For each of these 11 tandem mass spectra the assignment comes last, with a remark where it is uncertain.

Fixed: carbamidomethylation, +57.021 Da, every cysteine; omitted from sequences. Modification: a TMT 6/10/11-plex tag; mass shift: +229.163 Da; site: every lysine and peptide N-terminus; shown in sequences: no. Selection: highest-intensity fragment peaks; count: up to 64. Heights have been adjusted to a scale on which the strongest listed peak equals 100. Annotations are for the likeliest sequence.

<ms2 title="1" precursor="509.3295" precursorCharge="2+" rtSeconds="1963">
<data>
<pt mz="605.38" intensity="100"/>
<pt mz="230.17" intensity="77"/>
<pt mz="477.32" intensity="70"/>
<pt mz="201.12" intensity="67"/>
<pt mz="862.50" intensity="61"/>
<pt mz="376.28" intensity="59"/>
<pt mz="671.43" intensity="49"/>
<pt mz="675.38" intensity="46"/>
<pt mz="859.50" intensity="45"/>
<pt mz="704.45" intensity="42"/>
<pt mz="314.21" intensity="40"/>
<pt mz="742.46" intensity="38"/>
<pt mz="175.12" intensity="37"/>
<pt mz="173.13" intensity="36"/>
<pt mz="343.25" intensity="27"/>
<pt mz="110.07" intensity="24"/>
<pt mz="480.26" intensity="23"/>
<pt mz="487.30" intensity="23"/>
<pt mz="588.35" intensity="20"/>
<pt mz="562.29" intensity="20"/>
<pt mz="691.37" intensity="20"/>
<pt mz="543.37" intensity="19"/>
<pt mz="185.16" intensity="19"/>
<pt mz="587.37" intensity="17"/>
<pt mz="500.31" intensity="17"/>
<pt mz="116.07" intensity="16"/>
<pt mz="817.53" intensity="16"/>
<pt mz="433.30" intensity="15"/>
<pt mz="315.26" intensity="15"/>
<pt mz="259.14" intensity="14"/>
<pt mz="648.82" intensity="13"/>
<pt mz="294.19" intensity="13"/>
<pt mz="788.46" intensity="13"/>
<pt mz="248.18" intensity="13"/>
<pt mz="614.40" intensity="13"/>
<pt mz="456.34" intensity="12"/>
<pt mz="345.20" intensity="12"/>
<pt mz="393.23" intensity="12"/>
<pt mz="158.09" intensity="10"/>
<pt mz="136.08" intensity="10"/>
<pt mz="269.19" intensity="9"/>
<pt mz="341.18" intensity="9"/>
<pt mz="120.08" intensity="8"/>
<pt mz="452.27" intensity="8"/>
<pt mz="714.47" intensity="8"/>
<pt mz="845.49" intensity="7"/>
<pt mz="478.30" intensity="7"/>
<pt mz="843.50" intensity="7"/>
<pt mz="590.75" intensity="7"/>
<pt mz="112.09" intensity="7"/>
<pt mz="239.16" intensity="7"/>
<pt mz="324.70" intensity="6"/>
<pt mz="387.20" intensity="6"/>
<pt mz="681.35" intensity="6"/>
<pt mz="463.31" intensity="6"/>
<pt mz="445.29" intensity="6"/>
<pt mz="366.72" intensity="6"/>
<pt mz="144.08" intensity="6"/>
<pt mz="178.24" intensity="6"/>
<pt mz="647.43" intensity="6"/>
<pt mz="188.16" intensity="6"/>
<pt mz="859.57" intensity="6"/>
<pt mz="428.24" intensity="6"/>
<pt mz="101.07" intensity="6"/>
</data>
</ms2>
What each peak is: -
Proposed peptide: unassigned
Neutral mass: 1016.644 Da

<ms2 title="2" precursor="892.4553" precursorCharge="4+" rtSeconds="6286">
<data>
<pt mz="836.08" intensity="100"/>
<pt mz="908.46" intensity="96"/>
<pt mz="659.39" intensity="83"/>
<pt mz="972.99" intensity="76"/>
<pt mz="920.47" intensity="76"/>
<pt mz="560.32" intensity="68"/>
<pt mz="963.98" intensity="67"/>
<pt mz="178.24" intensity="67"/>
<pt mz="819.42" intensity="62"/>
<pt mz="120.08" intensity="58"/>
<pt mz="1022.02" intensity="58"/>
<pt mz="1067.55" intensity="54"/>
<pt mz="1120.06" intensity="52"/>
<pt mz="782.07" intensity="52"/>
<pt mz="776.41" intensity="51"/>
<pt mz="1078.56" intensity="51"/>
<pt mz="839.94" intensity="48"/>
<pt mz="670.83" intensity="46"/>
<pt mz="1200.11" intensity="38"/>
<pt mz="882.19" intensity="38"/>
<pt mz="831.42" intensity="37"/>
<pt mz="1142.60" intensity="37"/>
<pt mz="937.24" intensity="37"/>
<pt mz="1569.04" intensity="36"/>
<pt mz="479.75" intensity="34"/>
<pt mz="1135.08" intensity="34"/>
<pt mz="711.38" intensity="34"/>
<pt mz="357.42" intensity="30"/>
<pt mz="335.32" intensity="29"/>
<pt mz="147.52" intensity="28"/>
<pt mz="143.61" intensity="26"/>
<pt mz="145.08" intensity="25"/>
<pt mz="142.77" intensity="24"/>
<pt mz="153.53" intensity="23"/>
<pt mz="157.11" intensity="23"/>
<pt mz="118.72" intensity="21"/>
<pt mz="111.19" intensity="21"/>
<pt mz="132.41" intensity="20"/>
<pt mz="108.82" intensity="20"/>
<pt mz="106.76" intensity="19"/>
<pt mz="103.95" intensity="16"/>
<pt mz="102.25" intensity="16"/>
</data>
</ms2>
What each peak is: -
Proposed peptide: no reliable match
Neutral mass: 3565.792 Da

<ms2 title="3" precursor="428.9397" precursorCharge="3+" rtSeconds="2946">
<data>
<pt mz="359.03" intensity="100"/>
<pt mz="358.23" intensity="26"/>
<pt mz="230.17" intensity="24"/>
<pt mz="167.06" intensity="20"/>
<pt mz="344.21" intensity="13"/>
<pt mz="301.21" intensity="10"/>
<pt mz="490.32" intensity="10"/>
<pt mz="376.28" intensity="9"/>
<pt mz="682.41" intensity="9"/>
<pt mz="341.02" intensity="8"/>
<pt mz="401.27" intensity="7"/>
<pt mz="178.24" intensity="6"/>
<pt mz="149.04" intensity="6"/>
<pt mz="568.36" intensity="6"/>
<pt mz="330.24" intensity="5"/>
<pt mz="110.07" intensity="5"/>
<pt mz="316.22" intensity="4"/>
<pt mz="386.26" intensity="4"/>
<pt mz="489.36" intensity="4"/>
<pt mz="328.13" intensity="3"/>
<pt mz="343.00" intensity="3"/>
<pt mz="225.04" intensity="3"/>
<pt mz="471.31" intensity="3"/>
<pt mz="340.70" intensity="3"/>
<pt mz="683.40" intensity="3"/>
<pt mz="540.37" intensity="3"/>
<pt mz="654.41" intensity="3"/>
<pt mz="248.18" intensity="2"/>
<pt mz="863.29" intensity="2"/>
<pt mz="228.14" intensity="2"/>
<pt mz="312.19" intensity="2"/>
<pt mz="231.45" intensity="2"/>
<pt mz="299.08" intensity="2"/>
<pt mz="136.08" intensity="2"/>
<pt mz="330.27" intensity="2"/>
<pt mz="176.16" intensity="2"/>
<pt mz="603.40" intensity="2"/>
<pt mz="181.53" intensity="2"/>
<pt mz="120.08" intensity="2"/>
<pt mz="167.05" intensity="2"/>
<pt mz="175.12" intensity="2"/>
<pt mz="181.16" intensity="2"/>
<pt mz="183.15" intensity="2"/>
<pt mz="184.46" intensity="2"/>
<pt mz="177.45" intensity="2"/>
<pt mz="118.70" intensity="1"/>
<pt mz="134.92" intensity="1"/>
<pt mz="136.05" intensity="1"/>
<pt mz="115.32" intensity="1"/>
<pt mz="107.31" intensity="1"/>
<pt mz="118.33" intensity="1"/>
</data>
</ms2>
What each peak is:
* 358.23 = b2
* 230.17 = intact tag
* 490.32 = y2
* 376.28 = y1
* 682.41 = b5
* 568.36 = b4
* 540.37 = a4
* 654.41 = a5
* 603.40 = y3
Proposed peptide: GAPLNINK
Confidence: strong
Other possibilities: none in contention
Chemical formula: C52[13C]8H103N13[15N]2O15; Theoretical neutral mass: 1283.7967 Da; Error: +0.4 ppm; Neutral mass: 1283.797 Da

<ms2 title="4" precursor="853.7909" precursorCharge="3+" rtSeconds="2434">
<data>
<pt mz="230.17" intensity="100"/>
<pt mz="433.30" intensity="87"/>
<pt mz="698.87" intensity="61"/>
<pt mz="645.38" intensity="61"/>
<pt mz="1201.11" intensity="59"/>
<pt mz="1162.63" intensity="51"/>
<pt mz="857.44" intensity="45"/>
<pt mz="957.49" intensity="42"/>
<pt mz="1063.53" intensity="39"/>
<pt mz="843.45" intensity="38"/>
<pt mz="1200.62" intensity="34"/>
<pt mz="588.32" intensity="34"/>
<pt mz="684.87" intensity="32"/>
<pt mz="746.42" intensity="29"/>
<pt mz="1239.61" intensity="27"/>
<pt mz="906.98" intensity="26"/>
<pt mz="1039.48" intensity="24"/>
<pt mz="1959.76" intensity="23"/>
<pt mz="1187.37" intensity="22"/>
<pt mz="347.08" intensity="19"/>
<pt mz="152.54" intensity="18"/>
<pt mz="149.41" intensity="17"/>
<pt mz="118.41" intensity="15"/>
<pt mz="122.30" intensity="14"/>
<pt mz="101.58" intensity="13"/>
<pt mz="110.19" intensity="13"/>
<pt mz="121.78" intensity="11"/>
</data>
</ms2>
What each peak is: -
Proposed peptide: no reliable match
Neutral mass: 2558.351 Da

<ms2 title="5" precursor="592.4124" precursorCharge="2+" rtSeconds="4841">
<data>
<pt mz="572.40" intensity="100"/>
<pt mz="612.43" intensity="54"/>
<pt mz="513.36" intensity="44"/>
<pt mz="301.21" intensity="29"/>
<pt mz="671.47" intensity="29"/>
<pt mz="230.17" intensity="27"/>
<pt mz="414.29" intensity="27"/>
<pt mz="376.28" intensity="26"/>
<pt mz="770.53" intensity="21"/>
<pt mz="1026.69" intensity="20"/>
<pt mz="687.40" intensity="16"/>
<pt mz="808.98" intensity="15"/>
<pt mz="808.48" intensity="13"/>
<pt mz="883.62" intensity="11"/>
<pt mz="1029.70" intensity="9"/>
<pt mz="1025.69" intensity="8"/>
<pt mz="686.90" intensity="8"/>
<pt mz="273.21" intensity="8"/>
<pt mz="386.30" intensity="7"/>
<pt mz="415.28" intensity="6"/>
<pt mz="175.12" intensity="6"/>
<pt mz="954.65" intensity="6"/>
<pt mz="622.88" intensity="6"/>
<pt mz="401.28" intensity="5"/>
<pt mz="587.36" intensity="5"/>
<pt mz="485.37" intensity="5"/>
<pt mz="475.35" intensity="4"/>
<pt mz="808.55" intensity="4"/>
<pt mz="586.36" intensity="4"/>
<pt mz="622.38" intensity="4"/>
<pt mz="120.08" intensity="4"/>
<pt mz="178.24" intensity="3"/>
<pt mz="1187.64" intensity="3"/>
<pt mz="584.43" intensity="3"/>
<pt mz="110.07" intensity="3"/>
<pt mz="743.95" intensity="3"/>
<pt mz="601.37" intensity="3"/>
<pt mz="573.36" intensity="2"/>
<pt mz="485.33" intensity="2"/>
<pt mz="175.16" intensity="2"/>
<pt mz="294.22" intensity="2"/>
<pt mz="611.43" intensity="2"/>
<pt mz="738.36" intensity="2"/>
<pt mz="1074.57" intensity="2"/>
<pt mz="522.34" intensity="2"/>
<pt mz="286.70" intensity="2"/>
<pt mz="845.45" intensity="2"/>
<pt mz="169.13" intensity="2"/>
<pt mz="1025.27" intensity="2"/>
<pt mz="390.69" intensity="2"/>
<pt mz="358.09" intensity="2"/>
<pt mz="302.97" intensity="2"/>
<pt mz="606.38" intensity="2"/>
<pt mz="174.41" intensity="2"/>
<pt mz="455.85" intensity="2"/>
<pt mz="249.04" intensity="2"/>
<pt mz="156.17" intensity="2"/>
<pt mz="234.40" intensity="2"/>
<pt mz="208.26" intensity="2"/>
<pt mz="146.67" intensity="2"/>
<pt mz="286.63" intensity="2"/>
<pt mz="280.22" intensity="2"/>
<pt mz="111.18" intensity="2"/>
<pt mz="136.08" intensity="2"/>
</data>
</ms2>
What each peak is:
* 572.40 = y3
* 612.43 = b4
* 513.36 = b3
* 301.21 = b1
* 671.47 = y4
* 230.17 = intact tag
* 414.29 = b2
* 376.28 = y1
* 770.53 = y5
* 883.62 = y6
* 273.21 = a1
* 386.30 = a2
* 485.37 = a3
* 475.35 = y2
* 808.55 = b6
* 584.43 = a4
Proposed peptide: ALVVPVK
Confidence: weak
Other possibilities: none in contention
Neutral mass: 1182.810 Da

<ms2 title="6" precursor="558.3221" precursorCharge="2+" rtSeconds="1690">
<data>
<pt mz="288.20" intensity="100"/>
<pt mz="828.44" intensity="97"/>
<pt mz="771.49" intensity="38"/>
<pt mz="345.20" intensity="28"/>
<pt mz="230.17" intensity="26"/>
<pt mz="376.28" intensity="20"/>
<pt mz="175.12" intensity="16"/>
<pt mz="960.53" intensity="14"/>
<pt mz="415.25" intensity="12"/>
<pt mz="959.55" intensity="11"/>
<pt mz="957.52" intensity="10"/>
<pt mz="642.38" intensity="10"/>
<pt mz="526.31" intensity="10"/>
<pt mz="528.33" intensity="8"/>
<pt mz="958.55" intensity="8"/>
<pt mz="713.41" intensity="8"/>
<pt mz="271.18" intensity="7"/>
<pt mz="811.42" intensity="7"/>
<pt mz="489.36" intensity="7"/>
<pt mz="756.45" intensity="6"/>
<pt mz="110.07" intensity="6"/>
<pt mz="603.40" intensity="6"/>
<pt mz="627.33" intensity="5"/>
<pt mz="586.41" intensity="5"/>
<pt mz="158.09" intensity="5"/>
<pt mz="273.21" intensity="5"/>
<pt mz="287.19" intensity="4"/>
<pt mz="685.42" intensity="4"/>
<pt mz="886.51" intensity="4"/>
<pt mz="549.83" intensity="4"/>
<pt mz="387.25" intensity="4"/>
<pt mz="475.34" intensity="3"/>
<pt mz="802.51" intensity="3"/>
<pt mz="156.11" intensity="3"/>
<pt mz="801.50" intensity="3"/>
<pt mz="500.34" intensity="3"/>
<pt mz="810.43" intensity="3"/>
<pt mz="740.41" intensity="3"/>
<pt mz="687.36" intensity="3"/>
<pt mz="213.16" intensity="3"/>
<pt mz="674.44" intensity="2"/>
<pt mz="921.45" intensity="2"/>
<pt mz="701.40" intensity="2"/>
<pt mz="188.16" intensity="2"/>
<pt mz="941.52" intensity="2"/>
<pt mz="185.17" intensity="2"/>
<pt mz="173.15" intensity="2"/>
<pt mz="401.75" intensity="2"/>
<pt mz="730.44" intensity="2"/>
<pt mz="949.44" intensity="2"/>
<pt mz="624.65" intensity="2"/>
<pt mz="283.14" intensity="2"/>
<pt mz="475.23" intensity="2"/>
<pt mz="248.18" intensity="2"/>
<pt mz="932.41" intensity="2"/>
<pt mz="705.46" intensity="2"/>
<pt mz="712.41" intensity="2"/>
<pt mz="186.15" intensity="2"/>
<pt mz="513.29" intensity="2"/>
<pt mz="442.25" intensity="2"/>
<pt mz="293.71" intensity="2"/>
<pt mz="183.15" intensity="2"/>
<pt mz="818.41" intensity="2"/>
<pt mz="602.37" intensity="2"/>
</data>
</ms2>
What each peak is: -
Proposed peptide: no peptide assigned
Neutral mass: 1114.630 Da

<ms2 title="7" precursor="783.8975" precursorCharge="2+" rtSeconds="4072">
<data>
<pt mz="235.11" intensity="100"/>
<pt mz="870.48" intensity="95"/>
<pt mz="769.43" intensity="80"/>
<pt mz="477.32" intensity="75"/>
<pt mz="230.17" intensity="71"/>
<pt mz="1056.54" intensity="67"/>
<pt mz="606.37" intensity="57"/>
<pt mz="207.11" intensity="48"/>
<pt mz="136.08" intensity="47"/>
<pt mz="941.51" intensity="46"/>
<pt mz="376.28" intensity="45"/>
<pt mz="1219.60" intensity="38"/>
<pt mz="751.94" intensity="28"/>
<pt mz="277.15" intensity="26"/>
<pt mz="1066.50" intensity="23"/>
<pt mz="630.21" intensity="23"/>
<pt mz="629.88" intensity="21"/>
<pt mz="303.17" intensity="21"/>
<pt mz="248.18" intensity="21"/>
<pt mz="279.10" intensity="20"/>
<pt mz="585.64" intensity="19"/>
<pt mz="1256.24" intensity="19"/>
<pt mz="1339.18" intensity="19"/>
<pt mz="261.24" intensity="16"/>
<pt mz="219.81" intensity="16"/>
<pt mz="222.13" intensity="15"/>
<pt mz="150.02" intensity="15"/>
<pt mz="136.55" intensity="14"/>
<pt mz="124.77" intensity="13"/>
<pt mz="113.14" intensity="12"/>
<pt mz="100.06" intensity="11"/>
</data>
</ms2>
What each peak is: -
Proposed peptide: unknown
Neutral mass: 1565.780 Da

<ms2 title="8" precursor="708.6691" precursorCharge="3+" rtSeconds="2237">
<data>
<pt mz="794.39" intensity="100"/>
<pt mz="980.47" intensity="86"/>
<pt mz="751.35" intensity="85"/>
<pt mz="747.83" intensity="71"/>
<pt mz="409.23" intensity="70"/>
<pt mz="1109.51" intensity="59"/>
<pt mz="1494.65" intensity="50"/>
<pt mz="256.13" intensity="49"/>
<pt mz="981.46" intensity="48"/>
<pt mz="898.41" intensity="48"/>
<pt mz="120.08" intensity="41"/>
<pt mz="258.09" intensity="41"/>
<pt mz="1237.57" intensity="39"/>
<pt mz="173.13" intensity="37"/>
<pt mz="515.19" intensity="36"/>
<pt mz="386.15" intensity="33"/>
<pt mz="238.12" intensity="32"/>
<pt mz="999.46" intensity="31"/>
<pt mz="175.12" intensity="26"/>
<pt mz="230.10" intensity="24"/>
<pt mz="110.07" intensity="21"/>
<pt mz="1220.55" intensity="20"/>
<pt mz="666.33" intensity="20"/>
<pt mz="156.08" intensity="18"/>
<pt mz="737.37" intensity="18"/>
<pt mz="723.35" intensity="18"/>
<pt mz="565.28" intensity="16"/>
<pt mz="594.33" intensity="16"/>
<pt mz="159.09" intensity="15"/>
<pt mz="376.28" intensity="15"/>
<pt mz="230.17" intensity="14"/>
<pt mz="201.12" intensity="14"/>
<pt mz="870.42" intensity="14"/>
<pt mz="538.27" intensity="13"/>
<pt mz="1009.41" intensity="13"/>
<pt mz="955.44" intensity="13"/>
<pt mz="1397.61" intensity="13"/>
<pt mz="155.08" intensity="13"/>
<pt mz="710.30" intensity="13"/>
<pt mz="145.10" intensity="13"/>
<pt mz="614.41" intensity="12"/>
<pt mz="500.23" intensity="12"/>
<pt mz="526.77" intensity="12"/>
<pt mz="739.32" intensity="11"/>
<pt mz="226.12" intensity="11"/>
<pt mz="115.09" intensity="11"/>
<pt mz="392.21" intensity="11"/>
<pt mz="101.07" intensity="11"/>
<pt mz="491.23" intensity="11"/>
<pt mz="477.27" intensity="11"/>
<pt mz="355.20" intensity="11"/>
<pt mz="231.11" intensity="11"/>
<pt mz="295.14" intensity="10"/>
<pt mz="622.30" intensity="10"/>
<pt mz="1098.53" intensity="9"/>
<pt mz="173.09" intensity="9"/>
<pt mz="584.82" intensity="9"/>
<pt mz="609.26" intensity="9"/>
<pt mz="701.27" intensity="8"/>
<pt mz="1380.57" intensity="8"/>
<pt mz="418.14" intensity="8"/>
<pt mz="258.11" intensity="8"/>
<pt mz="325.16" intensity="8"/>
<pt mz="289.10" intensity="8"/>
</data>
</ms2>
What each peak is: -
Proposed peptide: no peptide assigned
Neutral mass: 2122.985 Da

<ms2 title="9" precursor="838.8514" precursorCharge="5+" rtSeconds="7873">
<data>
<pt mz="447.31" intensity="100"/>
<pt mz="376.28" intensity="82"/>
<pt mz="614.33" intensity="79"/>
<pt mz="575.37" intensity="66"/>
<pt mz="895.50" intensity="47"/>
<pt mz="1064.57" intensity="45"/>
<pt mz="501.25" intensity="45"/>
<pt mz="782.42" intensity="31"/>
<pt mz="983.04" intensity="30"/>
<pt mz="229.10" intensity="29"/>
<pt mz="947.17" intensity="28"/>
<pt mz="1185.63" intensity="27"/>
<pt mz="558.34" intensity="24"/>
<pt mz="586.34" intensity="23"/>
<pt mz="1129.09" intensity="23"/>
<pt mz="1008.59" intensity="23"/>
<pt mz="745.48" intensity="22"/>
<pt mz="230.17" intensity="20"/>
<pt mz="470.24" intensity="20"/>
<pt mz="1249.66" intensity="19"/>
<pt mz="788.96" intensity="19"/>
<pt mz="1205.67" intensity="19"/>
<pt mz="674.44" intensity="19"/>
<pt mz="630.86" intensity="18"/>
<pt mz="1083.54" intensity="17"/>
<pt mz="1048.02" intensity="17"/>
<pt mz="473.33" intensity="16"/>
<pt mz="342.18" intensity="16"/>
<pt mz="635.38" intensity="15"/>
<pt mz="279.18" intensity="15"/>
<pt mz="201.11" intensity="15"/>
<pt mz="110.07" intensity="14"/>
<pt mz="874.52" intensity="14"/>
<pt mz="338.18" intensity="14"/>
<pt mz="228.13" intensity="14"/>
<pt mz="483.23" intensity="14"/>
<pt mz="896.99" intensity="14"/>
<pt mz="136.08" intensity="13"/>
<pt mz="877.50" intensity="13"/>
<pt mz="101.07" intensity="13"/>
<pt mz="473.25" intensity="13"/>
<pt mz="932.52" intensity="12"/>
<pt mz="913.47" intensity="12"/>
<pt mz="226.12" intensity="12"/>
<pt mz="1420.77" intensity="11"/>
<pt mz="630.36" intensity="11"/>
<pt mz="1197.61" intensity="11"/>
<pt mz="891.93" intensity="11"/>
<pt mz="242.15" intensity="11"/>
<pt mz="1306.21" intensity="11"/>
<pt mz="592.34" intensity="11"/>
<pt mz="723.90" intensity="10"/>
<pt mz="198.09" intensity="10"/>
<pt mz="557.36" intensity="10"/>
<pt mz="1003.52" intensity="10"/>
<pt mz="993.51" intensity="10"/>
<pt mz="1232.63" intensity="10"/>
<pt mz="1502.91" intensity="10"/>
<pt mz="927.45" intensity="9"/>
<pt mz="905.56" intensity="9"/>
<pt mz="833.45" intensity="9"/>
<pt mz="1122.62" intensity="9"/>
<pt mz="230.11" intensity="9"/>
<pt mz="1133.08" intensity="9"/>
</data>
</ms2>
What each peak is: -
Proposed peptide: unassigned
Neutral mass: 4189.221 Da

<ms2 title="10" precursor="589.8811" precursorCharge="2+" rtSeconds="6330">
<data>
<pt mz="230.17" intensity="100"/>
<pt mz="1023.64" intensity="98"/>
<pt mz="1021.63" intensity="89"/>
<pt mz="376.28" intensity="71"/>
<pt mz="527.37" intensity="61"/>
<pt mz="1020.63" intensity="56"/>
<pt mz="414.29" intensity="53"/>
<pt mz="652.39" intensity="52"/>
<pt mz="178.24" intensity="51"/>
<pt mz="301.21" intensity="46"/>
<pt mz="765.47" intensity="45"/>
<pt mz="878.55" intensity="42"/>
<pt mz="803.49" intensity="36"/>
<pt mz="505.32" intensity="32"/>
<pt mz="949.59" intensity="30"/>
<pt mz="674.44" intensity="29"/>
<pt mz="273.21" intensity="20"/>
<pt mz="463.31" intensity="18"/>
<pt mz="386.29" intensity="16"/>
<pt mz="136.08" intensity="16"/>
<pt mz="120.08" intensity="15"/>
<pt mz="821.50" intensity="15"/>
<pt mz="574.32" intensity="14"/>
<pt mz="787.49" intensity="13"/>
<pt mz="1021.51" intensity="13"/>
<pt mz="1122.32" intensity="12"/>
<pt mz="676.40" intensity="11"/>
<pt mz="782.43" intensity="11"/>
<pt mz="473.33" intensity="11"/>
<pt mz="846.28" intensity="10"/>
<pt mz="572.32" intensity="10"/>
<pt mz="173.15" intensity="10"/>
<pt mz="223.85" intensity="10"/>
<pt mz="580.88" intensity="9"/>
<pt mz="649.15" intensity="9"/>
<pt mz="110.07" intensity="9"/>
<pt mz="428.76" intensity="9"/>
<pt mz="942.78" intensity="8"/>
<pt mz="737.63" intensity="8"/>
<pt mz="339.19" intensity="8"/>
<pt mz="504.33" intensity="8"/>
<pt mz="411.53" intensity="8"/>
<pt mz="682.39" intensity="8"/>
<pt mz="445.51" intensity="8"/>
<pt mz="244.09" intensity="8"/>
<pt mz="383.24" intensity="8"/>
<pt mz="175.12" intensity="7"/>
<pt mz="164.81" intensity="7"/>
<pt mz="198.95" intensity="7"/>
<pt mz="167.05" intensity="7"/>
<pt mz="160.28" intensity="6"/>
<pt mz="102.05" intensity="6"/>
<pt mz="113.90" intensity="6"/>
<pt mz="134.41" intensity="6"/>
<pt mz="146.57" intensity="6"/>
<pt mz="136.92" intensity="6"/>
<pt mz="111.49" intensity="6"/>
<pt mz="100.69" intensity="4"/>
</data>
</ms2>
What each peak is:
* 230.17 = intact tag
* 527.37 = b3
* 414.29 = b2
* 652.39 = y5
* 301.21 = b1
* 765.47 = y6
* 878.55 = y7
* 273.21 = a1
* 386.29 = a2
* 580.88 = prec-H2O^2
* 110.07 = imm. H
* 383.24 = y6^2
* 175.12 = y1
Proposed peptide: AILVQHLR
Confidence: very weak
Other possibilities: none in contention
Neutral mass: 1177.748 Da

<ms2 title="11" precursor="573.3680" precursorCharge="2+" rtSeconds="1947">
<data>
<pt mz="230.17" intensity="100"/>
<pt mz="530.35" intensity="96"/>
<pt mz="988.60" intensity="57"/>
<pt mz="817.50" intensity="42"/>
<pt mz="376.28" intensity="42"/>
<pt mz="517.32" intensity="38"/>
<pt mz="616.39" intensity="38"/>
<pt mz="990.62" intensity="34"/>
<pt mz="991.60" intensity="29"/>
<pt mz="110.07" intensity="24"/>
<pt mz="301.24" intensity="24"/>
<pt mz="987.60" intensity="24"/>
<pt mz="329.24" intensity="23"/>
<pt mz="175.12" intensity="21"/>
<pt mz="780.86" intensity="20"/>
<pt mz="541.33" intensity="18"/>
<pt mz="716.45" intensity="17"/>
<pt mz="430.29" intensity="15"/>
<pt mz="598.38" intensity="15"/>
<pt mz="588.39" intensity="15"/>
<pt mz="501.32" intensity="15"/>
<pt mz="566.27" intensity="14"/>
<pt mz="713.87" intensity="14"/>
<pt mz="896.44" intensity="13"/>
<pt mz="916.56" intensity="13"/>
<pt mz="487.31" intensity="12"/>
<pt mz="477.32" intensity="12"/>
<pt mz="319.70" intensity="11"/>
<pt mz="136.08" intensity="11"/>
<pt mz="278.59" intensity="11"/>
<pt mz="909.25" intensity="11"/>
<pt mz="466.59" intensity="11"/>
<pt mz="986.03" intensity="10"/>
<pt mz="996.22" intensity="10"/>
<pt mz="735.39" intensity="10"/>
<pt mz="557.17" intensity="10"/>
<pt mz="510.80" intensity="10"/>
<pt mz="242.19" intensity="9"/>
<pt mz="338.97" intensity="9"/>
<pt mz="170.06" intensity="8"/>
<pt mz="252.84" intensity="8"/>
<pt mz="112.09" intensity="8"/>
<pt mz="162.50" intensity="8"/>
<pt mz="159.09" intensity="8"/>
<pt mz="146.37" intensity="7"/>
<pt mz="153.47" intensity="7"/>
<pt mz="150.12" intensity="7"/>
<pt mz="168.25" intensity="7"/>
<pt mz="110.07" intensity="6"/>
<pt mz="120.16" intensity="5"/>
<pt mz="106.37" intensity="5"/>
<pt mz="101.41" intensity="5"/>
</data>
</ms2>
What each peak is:
* 230.17 = intact tag
* 530.35 = y3
* 817.50 = y6
* 376.28 = y1
* 517.32 = b3
* 616.39 = b4
* 301.24 = a1
* 329.24 = b1
* 716.45 = y5
* 430.29 = b2
* 598.38 = b4-H2O
* 588.39 = a4
Proposed peptide: VTSVPGK
Confidence: weak
Other possibilities: none in contention
Neutral mass: 1144.721 Da

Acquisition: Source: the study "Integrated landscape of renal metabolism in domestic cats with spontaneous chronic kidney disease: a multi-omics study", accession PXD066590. Sample origin: Felis catus. Conditions of this sample: material: kidney medulla. Proteins were cut into peptides with trypsin. Tandem mass spectra were obtained on Orbitrap Fusion Lumos.